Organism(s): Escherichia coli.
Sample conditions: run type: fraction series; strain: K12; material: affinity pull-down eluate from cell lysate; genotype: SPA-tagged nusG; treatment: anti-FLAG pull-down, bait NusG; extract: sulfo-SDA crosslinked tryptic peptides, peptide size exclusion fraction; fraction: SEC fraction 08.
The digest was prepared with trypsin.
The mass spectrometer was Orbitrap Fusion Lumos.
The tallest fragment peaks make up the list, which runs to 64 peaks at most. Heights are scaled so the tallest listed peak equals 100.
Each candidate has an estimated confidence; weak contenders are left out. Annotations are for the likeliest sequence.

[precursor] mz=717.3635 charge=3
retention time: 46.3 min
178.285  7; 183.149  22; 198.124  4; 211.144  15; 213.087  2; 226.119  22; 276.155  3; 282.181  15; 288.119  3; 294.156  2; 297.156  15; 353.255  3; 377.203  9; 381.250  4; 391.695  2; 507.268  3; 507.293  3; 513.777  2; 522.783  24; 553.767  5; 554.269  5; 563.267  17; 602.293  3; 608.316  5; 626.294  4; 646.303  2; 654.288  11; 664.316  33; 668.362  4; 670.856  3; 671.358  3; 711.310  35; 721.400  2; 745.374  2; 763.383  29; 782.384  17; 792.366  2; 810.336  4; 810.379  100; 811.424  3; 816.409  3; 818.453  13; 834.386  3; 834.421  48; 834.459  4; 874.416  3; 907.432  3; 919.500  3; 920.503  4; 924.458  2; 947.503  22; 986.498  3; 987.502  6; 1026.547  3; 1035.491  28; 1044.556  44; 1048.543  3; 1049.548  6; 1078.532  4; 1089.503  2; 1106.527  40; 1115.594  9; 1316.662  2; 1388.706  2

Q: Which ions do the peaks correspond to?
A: y2 +EK at 276.16, y3 +T at 377.20, y5 +GE at 563.27, y6 +T at 664.32, y7 +V at 763.38, y8 +A at 834.42, y9 +L at 947.50, y10 +P at 1044.56, y10^2 at 522.78, y11 +A at 1115.59, y13^2 +PQ at 670.86, b5 at 654.29, b6 +G at 711.31, b7 +V at 810.38, b8 +P at 907.43, b9 +Q at 1035.49, b10 +A at 1106.53, b10^2 at 553.77, b11^2 +P at 602.29, b12 +L at 1316.66, y6-H2O at 646.30, y7-H2O at 745.37, y8-H2O at 816.41, y10-H2O at 1026.55, y10-H2O^2 at 513.78, b7-H2O at 792.37, b10-NH3 at 1089.50, a5 at 626.29, a7 at 782.38, a10 at 1078.53, int. PL-CO at 183.15, int. PQ-CO at 198.12, int. PL at 211.14, int. PQ at 226.12, int. APL at 282.18, int. TGE at 288.12, int. HGV at 294.16, int. PQA at 297.16, int. PLAV at 381.25, int. PQAPL at 507.29, b10^2 13C at 554.27, y13^2 13C at 671.36

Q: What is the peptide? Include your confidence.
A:
1. (-17.03)-QIYEHGVPQAPLAVTGETEK: 99%

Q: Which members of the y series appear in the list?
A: y2, y3, y5, y6, y7, y8, y9, y10, y11 and y13.